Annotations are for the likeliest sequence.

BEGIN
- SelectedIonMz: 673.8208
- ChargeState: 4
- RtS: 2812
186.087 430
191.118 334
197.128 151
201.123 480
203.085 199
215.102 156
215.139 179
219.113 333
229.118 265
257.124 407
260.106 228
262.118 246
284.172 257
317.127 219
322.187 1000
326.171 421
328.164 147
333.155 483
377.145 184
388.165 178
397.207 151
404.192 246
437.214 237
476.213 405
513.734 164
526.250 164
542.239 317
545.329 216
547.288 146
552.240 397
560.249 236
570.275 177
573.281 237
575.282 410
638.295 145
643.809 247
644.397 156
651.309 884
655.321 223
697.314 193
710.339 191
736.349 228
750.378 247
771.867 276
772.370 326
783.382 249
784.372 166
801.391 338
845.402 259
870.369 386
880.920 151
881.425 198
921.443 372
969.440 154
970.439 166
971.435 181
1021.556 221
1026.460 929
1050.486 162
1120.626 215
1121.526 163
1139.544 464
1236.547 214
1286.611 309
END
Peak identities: 284.172 y2+ +HK, 573.281 y5+ +SMA, 710.339 y6+ +H, 870.369 y7+ +C(cam), 969.440 y8+ +V, 1026.460 y9+ +G, 513.734 y9++, 1139.544 y10+ +L, 570.275 y10++, 1286.611 y11+ +F, 643.809 y11++, 736.349 y13++ +NA, 771.867 y14++ +A, 845.402 y15++ +F, 880.920 y16++ +A, 203.085 b2+ +MA, 317.127 b3+ +N, 388.165 b4+ +A, 560.249 b6+ +AT, 801.391 b9+ +IAG, 476.213 y8-H2O++, 1121.526 y10-H2O+, 542.239 b6-H2O+, 655.321 b7-H2O+, 783.382 b9-H2O+, 784.372 b9-NH3+, 257.124 internal ANA, 260.106 internal AGM, 328.164 internal ANAA, 333.155 internal FAN, 404.192 internal AFAN, 772.370 y14++ iso1, 881.425 y16++ iso1, 970.439 y8+ iso1, 971.435 y8+ iso2
Assignment: MANAATIAGMAFANAFLGVC(cam)HSMAHK
How sure: high, 99%
Elemental formula: C116H182N34O32S4; Calculated monoisotopic mass: 2691.2542 Da; Intensity explained: 52%; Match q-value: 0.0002; Neutral mass: 2691.254 Da
Further peaks fit a co-eluting peptide: VDFNVPLDAEGNVVDDFR, 3+, precursor 674.32. Ions: 215.102 b2+, 322.187 y2+, 437.214 y3+, 552.240 y4+, 575.282 b5+, 651.309 y5+, 750.378 y6+, 921.443 y8+, 1050.486 y9+, 1236.547 y11+

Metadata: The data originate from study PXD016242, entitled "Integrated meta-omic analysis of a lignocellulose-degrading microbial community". Conditions of this sample: organism: SEM1b microbial consortium (Ruminiclostridium thermocellum, Coprothermobacter proteolyticus, Methanothermobacter thermautotrophicus and others); material: cells from culture; medium: spruce cellulose medium; time: 13 h. Digestion enzyme: trypsin. The instrument in this experiment was Q Exactive; ions were fragmented by HCD.